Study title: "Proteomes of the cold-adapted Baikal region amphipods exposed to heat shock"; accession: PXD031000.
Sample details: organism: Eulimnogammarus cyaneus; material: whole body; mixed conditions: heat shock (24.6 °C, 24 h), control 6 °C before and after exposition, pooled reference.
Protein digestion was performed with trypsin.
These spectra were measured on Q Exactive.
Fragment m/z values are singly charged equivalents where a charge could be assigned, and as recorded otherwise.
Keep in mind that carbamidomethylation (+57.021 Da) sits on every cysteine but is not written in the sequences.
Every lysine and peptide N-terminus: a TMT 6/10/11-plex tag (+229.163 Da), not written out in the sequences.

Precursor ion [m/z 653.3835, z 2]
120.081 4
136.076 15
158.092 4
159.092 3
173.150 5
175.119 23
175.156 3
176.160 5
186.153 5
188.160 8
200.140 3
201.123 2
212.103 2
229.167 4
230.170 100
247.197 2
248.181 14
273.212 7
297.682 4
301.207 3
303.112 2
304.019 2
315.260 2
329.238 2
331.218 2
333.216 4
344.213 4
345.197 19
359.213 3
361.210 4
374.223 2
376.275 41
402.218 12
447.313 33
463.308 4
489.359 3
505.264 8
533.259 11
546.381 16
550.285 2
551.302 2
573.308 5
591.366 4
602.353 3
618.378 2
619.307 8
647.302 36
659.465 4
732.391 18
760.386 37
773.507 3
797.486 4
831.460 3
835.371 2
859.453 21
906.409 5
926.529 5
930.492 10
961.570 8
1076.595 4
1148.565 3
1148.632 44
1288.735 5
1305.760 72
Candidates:
* DGMNLVAK	0.99
Chemical formula: C51[13C]8H102N12[15N]2O16S
Monoisotopic mass: 1304.7528 Da
Precursor error: -0.3 ppm
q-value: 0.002
Precursor neutral mass: 1304.752 Da
Residues the ladder does not order: none
Peak labels:
120.081 4 none
136.076 15 none
158.092 4 none
159.092 3 none
173.150 5 none
175.119 23 none
175.156 3 none
176.160 5 none
186.153 5 none
188.160 8 none
200.140 3 none
201.123 2 none
212.103 2 none
229.167 4 none
230.170 100 whole tag
247.197 2 none
248.181 14 none
273.212 7 none
297.682 4 none
301.207 3 none
303.112 2 int(GMN)
304.019 2 none
315.260 2 none
329.238 2 none
331.218 2 none
333.216 4 none
344.213 4 none
345.197 19 b1
359.213 3 none
361.210 4 none
374.223 2 a2
376.275 41 y1
402.218 12 b2
447.313 33 y2
463.308 4 none
489.359 3 none
505.264 8 a3
533.259 11 b3
546.381 16 y3
550.285 2 none
551.302 2 none
573.308 5 none
591.366 4 none
602.353 3 none
618.378 2 none
619.307 8 a4
647.302 36 b4
659.465 4 y4
732.391 18 a5
760.386 37 b5
773.507 3 y5
797.486 4 none
831.460 3 a6
835.371 2 none
859.453 21 b6
906.409 5 none
926.529 5 none
930.492 10 b7
961.570 8 y7
1076.595 4 none
1148.565 3 none
1148.632 44 none
1288.735 5 none
1305.760 72 p